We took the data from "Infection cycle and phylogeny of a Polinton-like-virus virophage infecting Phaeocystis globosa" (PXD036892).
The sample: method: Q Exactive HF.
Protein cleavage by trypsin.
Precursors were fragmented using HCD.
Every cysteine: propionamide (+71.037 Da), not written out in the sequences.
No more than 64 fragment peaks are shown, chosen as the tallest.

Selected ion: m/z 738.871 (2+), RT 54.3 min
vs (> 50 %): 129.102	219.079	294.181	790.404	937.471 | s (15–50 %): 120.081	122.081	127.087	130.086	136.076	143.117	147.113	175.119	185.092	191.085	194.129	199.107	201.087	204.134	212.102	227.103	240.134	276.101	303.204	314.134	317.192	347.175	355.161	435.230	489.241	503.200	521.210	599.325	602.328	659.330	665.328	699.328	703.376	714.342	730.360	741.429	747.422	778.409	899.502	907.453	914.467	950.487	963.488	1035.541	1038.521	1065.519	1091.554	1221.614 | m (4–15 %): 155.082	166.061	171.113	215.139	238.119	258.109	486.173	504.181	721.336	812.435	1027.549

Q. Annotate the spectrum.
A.
y1 +K 147.113
y2 +F 294.181
y6 665.328
y7 +L 778.409
y8 +E 907.453
y9 +K 1035.541
b2 +[+42.0106]-AA 185.092
b3 +E 314.134
b6 +QKE 699.328
y1-H2O 129.102
y1-NH3 130.086
precursor-NH3++ 730.360
immonium F 120.081

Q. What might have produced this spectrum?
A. [+42.0106]-AAEQKELGNAEFK, 99%

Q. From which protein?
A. STI1 domain-containing protein (PANT1444_LOCUS3404, A0A7S0E4X2, Phaeocystis antarctica), residues 2 to 14.

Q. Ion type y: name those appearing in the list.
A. y1, y2, y6, y7, y8 and y9.

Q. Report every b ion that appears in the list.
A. b2, b3 and b6.

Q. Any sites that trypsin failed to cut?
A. Cleavage was missed after K5, for a total of 1.